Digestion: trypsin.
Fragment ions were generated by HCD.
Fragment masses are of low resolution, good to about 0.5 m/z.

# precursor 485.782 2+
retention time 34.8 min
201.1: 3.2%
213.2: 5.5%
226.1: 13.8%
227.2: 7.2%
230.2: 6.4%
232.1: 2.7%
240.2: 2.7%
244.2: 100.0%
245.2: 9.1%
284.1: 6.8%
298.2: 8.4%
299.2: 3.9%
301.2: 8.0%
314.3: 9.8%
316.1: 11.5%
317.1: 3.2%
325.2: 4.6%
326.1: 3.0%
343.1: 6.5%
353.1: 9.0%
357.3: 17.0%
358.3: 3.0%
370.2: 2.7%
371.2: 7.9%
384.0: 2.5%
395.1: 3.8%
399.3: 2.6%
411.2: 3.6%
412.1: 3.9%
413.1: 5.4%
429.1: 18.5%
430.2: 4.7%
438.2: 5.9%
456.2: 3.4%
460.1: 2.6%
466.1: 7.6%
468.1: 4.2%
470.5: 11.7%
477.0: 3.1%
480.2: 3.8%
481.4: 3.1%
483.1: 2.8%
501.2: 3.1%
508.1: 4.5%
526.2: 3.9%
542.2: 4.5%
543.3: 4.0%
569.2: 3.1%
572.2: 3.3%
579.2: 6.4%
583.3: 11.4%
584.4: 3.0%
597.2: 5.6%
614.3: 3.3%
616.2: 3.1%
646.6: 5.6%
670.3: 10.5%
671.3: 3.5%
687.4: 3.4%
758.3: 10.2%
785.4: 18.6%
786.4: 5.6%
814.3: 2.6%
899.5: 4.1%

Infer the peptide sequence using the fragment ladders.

A precursor at m/z 485.782 with charge 2+ means a neutral mass of 969.549 Da.

y series from the C-terminal end, starting value H2O + H+ (19.018):
y2 244.2: +225.2 = a gap that may be K/Q + P (this step gives no order)
y3 357.3: +113.1 = L/I
y4 470.5: +113.2 = L/I
y5 583.3: +112.8 = L/I
y6 670.3: +87.0 = S
y7 785.4: +115.1 = D
y8 899.5: +114.1 = N
From the final y ion to the whole peptide (MH+): 71.1 = A

From the N-terminus, the b series, with one proton (1.007) as its origin:
b(n) 301.2: +300.2 = a gap that may be H + Y, or N + W (this step gives no order)
b(n) 501.2: +200.0 = a gap that may be A + E, or L/I + S, or T + V (this step gives no order)
b(n) 614.3: +113.1 = L/I
(MH+ - H2O) less the final b ion: 338.2 = an unread stretch

Result: ANDSLLL[225.2], incomplete where a mass is shown. Read L as L or I.

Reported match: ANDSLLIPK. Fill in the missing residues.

225.2: PK, 225.148 by calculation
Total: 969.549 Da calculated, 969.549 Da from the precursor.

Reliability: very high
Fragment annotation:
226.1 → y2-H2O
244.2 → y2
284.1 → b3-NH3
301.2 → b3
357.3 → y3
358.3 → y3 iso1
370.2 → b4-H2O
371.2 → b4-NH3
470.5 → y4
483.1 → b5-H2O
501.2 → b5
583.3 → y5
584.4 → y5 iso1
597.2 → b6-NH3
614.3 → b6
670.3 → y6
671.3 → y6 iso1
785.4 → y7
786.4 → y7 iso1
899.5 → y8